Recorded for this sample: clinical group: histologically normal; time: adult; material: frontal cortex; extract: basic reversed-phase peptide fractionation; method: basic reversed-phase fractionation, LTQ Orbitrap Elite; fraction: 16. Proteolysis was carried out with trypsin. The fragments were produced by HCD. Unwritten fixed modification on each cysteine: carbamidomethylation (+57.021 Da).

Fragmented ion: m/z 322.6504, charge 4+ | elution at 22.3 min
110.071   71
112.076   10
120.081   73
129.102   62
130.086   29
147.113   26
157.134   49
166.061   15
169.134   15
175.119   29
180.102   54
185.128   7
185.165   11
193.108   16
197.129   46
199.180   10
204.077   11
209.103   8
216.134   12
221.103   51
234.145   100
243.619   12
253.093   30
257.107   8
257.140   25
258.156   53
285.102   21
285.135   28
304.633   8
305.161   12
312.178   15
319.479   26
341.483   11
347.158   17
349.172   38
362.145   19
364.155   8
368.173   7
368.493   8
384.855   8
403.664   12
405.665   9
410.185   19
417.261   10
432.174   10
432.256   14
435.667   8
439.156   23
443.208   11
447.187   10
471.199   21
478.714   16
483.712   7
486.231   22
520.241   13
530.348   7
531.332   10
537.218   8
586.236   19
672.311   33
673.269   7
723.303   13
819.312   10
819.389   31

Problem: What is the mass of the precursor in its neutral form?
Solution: With 1.00728 as the proton mass, (m/z − 1.00728) × 4 = 1286.572 Da.

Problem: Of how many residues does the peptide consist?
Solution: Peptide length = 11 residues.

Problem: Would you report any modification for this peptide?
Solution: Yes, this peptide carries oxidation on M3.

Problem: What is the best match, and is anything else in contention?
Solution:
#1 ALM[+15.9949]HFGEHDSK [99%]

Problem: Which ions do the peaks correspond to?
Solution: 110.071 [imm(H)] | 120.081 [imm(F)] | 129.102 [y1-H2O] | 130.086 [y1-NH3] | 147.113 [y1] | 157.134 [a2] | 185.128 [b2] | 216.134 [y2-H2O] | 234.145 [y2] | 243.619 [y4++] | 319.479 [y8+++] | 349.172 [y3] | 368.493 [y9+++] | 410.185 [y7++] | 439.156 [internal GEHD] | 471.199 [internal HFGE] | 478.714 [y8++] | 486.231 [y4]

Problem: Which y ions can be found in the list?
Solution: y1, y2, y3, y4, y7, y8 and y9.

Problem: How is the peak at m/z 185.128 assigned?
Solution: That's b2 at m/z 185.128, in other words the first 2 residues (AL), charge 1+.

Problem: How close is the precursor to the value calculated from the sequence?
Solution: Referenced to the computed m/z of 322.6501, the error is +0.9 ppm.